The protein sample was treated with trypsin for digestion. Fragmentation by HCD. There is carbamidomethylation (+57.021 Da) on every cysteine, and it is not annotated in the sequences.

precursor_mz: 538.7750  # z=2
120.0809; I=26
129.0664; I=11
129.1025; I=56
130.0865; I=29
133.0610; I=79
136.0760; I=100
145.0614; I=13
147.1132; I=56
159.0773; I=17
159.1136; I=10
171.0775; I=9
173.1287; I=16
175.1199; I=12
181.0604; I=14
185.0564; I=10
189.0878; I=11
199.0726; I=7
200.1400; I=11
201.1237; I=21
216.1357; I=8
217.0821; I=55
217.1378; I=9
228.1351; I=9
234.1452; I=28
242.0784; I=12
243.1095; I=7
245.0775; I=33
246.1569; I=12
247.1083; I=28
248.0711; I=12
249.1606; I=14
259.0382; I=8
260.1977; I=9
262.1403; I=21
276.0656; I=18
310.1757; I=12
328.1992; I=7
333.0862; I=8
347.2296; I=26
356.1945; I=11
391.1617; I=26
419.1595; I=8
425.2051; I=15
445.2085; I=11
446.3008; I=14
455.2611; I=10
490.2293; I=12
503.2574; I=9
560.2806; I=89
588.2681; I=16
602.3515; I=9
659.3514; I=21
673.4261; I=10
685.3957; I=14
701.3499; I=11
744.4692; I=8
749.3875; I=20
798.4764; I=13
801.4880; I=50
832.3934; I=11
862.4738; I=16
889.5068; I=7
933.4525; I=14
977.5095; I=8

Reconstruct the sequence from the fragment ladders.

The precursor's neutral mass is 1075.535 Da, given m/z 538.7750 and charge 2+.

With water plus a proton (19.018) as the starting point, the y ladder from the C-terminus reads:
y1 147.1132: +128.0954 = K
y2 234.1452: +87.0320 = S
y3 347.2296: +113.0844 = L/I
y4 446.3008: +99.0712 = V
y6 673.4261: +227.1253 = possibly A + R, or L/I + N, or Q + V (order not shown)
y7 744.4692: +71.0431 = A
y8 801.4880: +57.0188 = G
What is left from the last y ion to MH+: 275.05 = possibly C(+57.02) + D (order not shown)

The b-ion series, read from the N-terminus, with a start of 1.007 (one proton):
b2 276.0656: +275.0583 = possibly C(+57.02) + D (order not shown)
b3 333.0862: +57.0206 = G

Reading, N- to C-terminus: [gap 275.0583]GA[gap 227.1253]VLSK (unresolved stretches are given as masses). Read L as L or I.

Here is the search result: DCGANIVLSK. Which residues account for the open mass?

Gap 275.0583 -> DC(+57.02) (275.058)
Gap 227.1253 -> NI (227.127)
Its calculated mass is 1075.533 Da, and the precursor gives 1075.535.

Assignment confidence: high, 99%
Peak annotations: y1-H2O = 129.1025, y1 = 147.1132, y8 = 801.4880, y1-NH3 = 130.0865, y2 = 234.1452, y3 = 347.2296, b2 = 276.0656, y4 = 446.3008, a2 = 248.0711, int(GANI) = 356.1945, y6 = 673.4261, b3 = 333.0862, y2-H2O = 216.1357, y7 = 744.4692, int(GAN) = 243.1095
Another precursor seems to contribute: DEMIYYDK, 2+, precursor 538.74. Ions: b2 = 245.0775, y2 = 262.1403, y3 = 425.2051, y4 = 588.2681, y5 = 701.3499, y6 = 832.3934